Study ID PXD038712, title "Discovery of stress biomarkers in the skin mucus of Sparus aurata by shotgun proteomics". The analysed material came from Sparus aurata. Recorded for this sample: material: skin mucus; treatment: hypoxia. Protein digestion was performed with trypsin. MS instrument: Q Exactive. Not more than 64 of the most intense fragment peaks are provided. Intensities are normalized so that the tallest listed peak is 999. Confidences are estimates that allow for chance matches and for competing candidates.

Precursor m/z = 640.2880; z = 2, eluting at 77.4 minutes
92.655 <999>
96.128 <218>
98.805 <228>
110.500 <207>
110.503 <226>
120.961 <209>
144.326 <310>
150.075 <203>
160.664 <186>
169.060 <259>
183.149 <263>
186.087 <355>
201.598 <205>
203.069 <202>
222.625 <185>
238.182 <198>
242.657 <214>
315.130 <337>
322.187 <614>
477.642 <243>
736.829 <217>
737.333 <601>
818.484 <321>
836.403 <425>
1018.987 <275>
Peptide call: ANEEVWNDFR
Probability correct: 0.99
Calculated mass: 1278.5629 Da; Precursor error: -1.1 ppm; Share of listed intensity explained: 34%; Bond coverage: 5 of 9; Source protein: Methionine aminopeptidase 2 (METAP2, A0A671WX45); Neutral mass: 1278.561 Da
Matched peaks: b_2-NH3 at 169.060; b_2 at 186.087; b_3 at 315.130; y_2 at 322.187; y_5 at 737.333; y_6 at 836.403